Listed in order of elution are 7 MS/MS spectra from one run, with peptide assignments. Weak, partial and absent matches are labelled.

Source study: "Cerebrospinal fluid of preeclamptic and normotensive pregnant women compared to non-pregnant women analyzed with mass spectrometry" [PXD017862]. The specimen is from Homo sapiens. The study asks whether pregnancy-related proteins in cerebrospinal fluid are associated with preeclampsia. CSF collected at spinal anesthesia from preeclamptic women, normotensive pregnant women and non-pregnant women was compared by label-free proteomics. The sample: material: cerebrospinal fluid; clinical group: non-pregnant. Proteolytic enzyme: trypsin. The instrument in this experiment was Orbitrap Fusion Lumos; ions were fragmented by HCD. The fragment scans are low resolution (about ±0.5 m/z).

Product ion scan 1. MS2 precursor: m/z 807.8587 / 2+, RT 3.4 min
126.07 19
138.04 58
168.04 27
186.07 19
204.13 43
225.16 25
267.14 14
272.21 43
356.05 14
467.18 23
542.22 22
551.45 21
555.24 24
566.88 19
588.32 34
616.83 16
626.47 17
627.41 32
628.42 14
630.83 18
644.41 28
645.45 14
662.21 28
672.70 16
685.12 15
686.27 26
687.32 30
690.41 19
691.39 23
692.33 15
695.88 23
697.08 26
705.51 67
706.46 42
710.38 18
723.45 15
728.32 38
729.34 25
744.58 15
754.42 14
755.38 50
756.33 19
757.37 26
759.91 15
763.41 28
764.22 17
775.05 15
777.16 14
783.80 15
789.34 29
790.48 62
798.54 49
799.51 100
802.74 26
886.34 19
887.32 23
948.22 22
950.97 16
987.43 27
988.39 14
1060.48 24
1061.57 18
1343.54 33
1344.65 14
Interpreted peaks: nothing assigned
Candidate peptides: unidentified

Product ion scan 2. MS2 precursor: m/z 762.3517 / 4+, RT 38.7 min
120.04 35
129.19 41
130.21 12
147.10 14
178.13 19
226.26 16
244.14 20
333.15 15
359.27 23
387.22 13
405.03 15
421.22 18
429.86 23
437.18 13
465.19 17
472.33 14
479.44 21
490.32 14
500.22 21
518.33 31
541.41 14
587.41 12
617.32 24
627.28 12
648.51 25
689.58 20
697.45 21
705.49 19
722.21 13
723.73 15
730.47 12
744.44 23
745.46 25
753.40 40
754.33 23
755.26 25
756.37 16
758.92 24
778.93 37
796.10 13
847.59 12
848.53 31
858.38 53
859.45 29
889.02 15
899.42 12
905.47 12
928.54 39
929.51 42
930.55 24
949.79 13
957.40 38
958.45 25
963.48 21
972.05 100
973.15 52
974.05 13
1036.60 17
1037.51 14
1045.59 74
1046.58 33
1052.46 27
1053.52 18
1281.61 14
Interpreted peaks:
120.04	Imm-F
129.19	y1-18
147.10	y1
226.26	b2-18
244.14	b2
359.27	y3-18
429.86	b7^2+
479.44	b8^2+
648.51	y16^3+
697.45	y17^3+
744.44	b6
755.26	y12^2+
796.10	y13-18^2+
848.53	y14^2+
858.38	b7
859.45	b7 isotope
928.54	y7 or y15^2+
957.40	b8
958.45	b8 isotope
972.05	y16^2+
1036.60	y17-18^2+
1045.59	y17^2+
Candidate peptides:
1. SRWQEGNVFSC(cam)SVMHEALHNHYTQ(deam)K [50%]
2. SRWQEGNVFSC(cam)SVMHEALHN(deam)HYTQK [35%]
Localization is not certain.

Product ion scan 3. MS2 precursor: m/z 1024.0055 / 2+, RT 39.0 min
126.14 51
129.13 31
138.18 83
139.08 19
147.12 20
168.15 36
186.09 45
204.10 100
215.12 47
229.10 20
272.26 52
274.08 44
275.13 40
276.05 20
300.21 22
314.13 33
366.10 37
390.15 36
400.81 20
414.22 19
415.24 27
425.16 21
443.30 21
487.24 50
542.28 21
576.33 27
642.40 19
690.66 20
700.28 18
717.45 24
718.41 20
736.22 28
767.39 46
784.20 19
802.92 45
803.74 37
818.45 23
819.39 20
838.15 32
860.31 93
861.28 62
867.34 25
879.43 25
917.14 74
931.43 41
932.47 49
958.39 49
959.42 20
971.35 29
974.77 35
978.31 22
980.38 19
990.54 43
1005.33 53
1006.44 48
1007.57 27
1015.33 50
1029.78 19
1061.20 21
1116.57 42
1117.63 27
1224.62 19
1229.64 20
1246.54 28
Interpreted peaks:
129.13	y1-18
147.12	y1
215.12	b2
314.13	b3
390.15	y4
415.24	a4
425.16	b4-18
443.30	b4
576.33	y6
642.40	b7
767.39	y15^2+
784.20	b8-18
802.92	y16^2+
818.45	y8
867.34	y17^2+
917.14	y18^2+
931.43	y9
971.35	b10-17
974.77	y19^2+
1015.33	precursor-18^2+
1116.57	y11
1117.63	y11 isotope
1229.64	b12
Candidate peptides:
1. VDVQ(deam)AGAC(cam)EGKLELSVDGAK [98%]
Molecular formula: C85H143N23O33S; Theoretical neutral mass: 2045.9939 Da; Mass error: +1.2 ppm; Intensity explained: 34%; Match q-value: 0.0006

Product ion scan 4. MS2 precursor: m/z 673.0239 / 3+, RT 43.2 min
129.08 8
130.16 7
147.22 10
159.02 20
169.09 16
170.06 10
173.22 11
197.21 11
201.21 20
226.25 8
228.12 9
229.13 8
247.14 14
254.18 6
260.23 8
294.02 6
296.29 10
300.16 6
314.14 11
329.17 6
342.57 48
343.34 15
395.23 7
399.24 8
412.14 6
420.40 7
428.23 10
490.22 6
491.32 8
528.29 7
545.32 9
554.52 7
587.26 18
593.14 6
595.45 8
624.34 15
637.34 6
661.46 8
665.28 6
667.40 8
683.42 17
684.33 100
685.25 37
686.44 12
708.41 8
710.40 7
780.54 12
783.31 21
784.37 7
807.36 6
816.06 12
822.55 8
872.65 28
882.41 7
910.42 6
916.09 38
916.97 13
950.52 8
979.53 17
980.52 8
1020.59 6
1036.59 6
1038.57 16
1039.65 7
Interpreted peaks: nothing assigned
Candidate peptides: unidentified

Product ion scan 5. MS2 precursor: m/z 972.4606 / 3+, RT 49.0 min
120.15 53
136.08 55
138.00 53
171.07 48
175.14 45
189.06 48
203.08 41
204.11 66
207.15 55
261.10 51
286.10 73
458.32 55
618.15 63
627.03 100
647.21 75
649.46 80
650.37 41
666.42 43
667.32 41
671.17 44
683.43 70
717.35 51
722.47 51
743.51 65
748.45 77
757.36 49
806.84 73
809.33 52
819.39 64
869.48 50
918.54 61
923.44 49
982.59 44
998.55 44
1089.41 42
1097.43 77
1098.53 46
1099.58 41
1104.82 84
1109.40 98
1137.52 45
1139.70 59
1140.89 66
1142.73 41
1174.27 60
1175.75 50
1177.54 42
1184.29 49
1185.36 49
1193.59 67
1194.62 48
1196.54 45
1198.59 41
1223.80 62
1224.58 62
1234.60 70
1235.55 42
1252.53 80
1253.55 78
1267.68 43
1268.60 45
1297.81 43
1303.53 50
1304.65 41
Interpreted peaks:
136.08	Imm-Y
207.15	y2
286.10	b2
627.03	b11^2+
649.46	b5
650.37	b5 isotope
748.45	b6
757.36	b13^2+
806.84	b14^2+
819.39	b7
1139.70	b20^2+
1252.53	b11
1253.55	b11 isotope
1303.53	y12
1304.65	y12 isotope
Candidate peptides:
1. ERHIIVAC(cam)EGSPYVPVHFDASVEDST as its M+1 isotope [40%]

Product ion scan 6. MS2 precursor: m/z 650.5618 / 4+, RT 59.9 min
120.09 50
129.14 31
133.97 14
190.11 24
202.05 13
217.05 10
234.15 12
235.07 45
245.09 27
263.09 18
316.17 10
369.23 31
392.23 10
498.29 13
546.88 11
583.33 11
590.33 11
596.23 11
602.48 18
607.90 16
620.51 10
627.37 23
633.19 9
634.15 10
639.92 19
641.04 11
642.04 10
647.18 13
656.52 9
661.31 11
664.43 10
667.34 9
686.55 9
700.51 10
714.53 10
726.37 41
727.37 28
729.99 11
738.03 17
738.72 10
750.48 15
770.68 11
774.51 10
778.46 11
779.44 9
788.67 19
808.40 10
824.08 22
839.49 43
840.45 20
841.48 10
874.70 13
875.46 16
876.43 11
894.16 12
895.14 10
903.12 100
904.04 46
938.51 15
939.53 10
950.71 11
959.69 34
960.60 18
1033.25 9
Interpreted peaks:
120.09	Imm-F
234.15	a2
369.23	y3
498.29	y4
627.37	y5
726.37	y6
738.03	y12^2+
788.67	y13^2+
824.08	y14^2+
839.49	y7
840.45	y7 isotope
874.70	y15^2+
903.12	y16^2+
938.51	y8
939.53	y8 isotope
959.69	y17^2+
1033.25	y18^2+
Candidate peptides:
1. C(cam)TASN(deam)FLGTATHDFHVIVEEPPR [85%]
Molecular formula: C114H171N31O37S; Theoretical neutral mass: 2598.2173 Da; Mass error: +0.3 ppm; Intensity explained: 41%

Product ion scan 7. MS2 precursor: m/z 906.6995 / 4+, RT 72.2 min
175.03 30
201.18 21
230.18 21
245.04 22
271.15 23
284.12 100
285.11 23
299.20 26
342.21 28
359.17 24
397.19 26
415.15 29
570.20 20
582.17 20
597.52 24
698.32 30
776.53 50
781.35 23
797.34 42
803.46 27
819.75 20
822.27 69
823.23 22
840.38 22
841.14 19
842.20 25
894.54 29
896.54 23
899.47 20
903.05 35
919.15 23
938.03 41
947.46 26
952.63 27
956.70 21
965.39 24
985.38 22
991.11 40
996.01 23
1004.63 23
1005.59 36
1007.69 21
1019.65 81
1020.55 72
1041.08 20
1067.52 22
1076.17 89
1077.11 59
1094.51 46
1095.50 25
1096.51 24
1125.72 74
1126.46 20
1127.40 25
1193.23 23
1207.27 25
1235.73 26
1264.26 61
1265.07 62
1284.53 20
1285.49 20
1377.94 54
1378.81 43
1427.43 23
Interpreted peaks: nothing assigned
Candidate peptides: no peptide assigned